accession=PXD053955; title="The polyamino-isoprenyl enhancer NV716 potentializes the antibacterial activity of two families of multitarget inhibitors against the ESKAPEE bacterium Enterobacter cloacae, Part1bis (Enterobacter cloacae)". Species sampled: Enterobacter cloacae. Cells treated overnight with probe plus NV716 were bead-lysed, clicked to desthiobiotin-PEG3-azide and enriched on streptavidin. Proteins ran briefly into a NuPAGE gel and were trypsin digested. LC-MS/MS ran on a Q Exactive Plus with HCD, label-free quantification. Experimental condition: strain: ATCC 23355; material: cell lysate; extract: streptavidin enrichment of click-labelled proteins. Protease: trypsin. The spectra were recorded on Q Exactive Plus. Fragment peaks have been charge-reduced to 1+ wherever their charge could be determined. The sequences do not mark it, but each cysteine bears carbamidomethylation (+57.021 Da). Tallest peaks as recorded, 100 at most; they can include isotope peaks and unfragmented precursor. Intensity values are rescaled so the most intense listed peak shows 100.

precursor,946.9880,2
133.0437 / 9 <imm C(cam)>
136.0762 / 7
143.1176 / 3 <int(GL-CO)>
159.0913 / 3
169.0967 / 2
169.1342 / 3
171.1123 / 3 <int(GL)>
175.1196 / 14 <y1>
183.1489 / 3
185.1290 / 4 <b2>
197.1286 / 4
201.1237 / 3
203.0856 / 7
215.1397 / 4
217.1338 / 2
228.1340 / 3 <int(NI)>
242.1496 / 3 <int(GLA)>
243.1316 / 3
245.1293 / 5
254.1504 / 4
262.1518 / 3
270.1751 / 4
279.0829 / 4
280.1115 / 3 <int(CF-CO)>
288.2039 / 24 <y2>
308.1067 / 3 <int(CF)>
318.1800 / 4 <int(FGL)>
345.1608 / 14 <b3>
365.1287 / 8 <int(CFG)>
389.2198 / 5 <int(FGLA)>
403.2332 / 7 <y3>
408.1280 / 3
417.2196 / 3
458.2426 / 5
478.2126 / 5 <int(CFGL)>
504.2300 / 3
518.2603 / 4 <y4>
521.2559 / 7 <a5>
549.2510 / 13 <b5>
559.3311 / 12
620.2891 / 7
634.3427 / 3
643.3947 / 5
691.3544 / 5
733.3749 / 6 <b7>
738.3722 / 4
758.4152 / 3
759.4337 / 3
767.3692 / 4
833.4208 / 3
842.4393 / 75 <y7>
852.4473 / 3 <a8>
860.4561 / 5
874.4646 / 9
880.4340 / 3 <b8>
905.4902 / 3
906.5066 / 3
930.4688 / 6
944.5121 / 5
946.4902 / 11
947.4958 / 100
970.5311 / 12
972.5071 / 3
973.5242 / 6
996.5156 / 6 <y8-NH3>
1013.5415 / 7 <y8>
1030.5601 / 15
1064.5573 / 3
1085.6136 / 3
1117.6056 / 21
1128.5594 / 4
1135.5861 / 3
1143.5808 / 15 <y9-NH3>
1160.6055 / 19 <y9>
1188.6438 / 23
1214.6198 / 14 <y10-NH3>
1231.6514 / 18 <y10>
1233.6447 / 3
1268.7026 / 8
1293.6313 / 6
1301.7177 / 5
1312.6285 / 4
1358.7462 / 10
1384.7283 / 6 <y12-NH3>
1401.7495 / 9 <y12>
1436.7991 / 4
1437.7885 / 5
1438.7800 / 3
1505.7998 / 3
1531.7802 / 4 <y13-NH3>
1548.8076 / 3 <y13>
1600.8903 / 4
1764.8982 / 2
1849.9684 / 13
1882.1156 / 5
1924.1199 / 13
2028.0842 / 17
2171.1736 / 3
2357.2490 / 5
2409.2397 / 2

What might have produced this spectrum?
IACFGLAFK(+43.01)PNIDDLR, probability 90%

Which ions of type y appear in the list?
y1, y2, y3, y4, y7, y8, y9, y10, y12 and y13.

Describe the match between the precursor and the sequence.
The error is 0.0 ppm relative to the theoretical m/z of 946.9880.

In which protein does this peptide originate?
UDP-N-acetyl-D-mannosamine dehydrogenase (wecC, A0A2T4XUJ4), residues 323 to 338.